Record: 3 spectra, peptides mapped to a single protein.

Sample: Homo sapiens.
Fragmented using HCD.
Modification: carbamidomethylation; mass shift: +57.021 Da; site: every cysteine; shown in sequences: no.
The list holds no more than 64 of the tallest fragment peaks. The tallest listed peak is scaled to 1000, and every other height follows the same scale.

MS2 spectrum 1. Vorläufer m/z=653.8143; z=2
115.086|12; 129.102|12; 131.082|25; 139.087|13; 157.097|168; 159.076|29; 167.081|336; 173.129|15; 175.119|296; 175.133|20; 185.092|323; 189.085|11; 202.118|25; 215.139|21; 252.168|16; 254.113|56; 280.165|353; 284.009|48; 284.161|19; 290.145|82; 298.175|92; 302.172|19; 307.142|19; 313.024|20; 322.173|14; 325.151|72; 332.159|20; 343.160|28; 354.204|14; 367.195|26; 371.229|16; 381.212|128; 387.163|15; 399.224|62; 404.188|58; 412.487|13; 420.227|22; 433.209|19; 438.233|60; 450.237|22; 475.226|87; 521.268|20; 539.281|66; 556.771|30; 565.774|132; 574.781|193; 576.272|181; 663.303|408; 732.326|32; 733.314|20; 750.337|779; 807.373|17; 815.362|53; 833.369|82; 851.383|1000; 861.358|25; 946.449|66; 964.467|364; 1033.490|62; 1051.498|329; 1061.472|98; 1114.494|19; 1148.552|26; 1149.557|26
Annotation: y1+ +R at 175.119, y2+ +D at 290.145, y3+ +N at 404.188, y4+ +A at 475.226, y5+ +T at 576.272, y6+ +S at 663.303, y6++ at 332.159, y7+ +S at 750.337, y8+ +T at 851.383, y9+ +L at 964.467, y10+ +S at 1051.498, y11+ +P at 1148.552, y11++ at 574.781, b2+ +AS at 159.076, b4+ +PS at 343.160, y3-NH3+ at 387.163, y7-H2O+ at 732.326, y7-NH3+ at 733.314, y8-H2O+ at 833.369, y9-H2O+ at 946.449, y10-H2O+ at 1033.490, y11-H2O++ at 565.774, b4-H2O+ at 325.151, b5-H2O+ at 438.233, b6-H2O+ at 539.281, b12-H2O+ at 1114.494, a2+ at 131.082, int SP-CO at 157.097, int SP-H2O at 167.081, int SP at 185.092, int TS at 189.085, int LT at 215.139, int PSL-H2O at 280.165, int SLT-H2O at 284.161, int PSL at 298.175, int SLT at 302.172, int PSLT at 399.224, y11+ M+1 at 1149.557
Putative peptide: ASPSLTSSTANDR (firm, 99%)

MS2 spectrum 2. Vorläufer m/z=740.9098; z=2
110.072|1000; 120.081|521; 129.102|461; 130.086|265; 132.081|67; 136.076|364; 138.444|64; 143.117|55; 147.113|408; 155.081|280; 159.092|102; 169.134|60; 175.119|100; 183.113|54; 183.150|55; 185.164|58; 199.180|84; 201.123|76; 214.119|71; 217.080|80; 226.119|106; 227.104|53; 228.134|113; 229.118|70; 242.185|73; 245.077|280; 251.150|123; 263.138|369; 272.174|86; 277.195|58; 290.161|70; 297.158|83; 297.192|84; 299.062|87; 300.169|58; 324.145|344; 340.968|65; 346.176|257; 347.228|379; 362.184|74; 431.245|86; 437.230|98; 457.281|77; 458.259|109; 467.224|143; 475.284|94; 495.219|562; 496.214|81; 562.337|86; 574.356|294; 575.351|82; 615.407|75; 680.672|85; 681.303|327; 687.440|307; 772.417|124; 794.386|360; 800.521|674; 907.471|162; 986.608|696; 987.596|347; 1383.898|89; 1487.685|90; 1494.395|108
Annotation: y1+ +K at 147.113, y3+ +SL at 347.228, y4+ +Q at 475.284, y5+ +V at 574.356, y6+ +I at 687.440, y7+ +I at 800.521, y8+ +W at 986.608, y9++ +H at 562.337, b2+ +DE at 245.077, b4+ +IH at 495.219, b5+ +W at 681.303, b6+ +I at 794.386, b7+ +I at 907.471, y1-H2O+ at 129.102, y1-NH3+ at 130.086, y2-H2O+ at 242.185, y4-H2O+ at 457.281, y4-NH3+ at 458.259, a2+ at 217.080, a4+ at 467.224, int SL-H2O at 183.113, int SL at 201.123, int VQ at 228.134, int IH at 251.150, int WI-CO at 272.174, int WI at 300.169, int HW at 324.145, int IHW at 437.230, Imm-H at 110.072, Imm-W at 159.092
Putative peptide: DEIHWIIVQSLK (firm, 99%)

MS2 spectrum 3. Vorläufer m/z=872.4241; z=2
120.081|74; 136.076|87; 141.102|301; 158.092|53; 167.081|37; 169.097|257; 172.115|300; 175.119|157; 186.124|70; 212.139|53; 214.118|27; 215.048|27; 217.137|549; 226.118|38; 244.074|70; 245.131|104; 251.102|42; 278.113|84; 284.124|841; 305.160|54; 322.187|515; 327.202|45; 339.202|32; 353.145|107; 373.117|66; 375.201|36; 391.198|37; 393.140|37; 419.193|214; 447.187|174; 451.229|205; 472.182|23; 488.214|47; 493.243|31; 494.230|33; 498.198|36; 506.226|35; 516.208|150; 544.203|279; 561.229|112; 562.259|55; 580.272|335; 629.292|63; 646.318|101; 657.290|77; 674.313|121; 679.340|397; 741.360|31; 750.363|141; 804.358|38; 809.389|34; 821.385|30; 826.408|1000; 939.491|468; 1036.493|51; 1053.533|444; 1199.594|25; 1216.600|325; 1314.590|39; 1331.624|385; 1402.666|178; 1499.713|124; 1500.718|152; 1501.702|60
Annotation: y1+ +R at 175.119, y2+ +F at 322.187, y3+ +E at 451.229, y4+ +E at 580.272, y5+ +V at 679.340, y6+ +F at 826.408, y7+ +L at 939.491, y8+ +N at 1053.533, y9+ +Y at 1216.600, y10+ +D at 1331.624, y11+ +A at 1402.666, y12+ +P at 1499.713, y12++ at 750.363, b2+ +ML at 245.131, y1-NH3+ at 158.092, y2-NH3+ at 305.160, y4-H2O+ at 562.259, y6-NH3+ at 809.389, y10-NH3+ at 1314.590, y12-H2O++ at 741.360, a2+ at 217.137, int PA-CO at 141.102, int PA at 169.097, int YN at 278.113, int PAD at 284.124, int NLF at 375.201, int YNL at 391.198, int DYN at 393.140, int PADY at 447.187, int DYNL at 506.226, int PADYN at 561.229, int PADYNL at 674.313, Imm-F at 120.081, Imm-Y at 136.076, y12+ M+1 at 1500.718
Putative peptide: MLPADYNLFVEEFR (firm, 99%)

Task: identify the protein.
Polyglutamylase complex subunit TTLL1 (TTLL1, O95922).

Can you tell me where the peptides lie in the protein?
MLPADYNLFVEEFR (115-128), DEIHWIIVQSLK (283-294), ASPSLTSSTANDR (329-341).

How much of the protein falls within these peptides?
9% coverage, from 39 of 423 residues.